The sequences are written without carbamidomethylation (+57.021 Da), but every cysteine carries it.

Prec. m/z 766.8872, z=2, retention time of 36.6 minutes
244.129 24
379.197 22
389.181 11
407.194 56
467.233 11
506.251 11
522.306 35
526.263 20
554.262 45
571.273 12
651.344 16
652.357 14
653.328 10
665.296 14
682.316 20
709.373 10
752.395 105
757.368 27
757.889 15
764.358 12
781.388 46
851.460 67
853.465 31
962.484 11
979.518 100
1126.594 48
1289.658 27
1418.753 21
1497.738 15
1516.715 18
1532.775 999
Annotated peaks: [(522.31, "y4"), (651.34, "y5 +E"), (752.40, "y6 +T"), (851.46, "y7 +V"), (979.52, "y8 +Q"), (1126.59, "y9 +F"), (1289.66, "y10 +Y"), (709.37, "y11(2+) +K"), (244.13, "b2 +DK"), (407.19, "b3 +Y"), (554.26, "b4 +F"), (682.32, "b5 +Q"), (781.39, "b6 +V"), (506.25, "b8(2+) +TE"), (962.48, "y8-NH3"), (389.18, "b3-H2O"), (665.30, "b5-NH3"), (764.36, "b6-NH3"), (379.20, "a3"), (526.26, "a4"), (757.89, "prec-H2O(2+)"), (1532.78, "prec")]
Match: DKYFQVTEALYR (prob. 0.99)
PTMs: none; Elemental formula: C71H105N17O21; Precursor error: -4.7 ppm; Share of listed intensity explained: 91%; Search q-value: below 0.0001; Organism: Caulobacter vibrioides; Neutral mass: 1531.760 Da; Stretches of unproven order: A9-R12

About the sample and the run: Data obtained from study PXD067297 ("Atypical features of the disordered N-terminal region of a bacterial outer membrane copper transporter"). The sample under study is from Caulobacter vibrioides NA1000. Sample conditions: strain: NA1000; medium: PYE. Proteins were proteolysed with trypsin. Measured on timsTOF Pro.